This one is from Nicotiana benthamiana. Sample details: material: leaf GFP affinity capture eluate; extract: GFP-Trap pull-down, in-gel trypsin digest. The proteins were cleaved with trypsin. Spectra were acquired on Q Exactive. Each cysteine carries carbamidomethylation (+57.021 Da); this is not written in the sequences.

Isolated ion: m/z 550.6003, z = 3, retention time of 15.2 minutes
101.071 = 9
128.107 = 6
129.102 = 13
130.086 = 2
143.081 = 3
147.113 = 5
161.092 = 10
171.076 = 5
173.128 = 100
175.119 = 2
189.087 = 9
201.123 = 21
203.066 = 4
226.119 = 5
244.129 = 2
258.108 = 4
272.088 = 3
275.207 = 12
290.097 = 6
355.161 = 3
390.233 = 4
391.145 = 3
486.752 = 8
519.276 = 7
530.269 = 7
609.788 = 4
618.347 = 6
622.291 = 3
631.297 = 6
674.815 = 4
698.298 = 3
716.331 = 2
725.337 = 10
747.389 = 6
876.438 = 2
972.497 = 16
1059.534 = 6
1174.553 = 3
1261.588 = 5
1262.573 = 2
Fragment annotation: 147.11 [y1+], 275.21 [y2+], 390.23 [y3+], 519.28 [y4+], 618.35 [y5+], 747.39 [y6+], 972.50 [y8+], 486.75 [y8++], 1059.53 [y9+], 530.27 [y9++], 1174.55 [y10+], 1261.59 [y11+], 631.30 [y11++], 674.82 [y12++], 725.34 [y13++], 201.12 [b2+], 129.10 [y1-H2O+], 130.09 [y1-NH3+], 622.29 [y11-H2O++], 716.33 [y13-H2O++], 173.13 [a2+], 161.09 [int(TS-CO)], 171.08 [int(TS-H2O)], 189.09 [int(TS)], 203.07 [int(SD)], 226.12 [int(PQ)], 244.13 [int(DK)], 258.11 [int(QE)], 272.09 [int(SSD-H2O)], 290.10 [int(SSD)], 355.16 [int(PQE)], 391.15 [int(TSSD)], 698.30 [int(PQEVED)], 101.07 [Q immonium]
First choice: TVTSSDSPQEVEDKK
Confidence: 99%
Chemical formula: C67H112N18O30; Theoretical neutral mass: 1648.7792 Da; Explained intensity: 94%; Backbone bonds with an ion: 12 of 14; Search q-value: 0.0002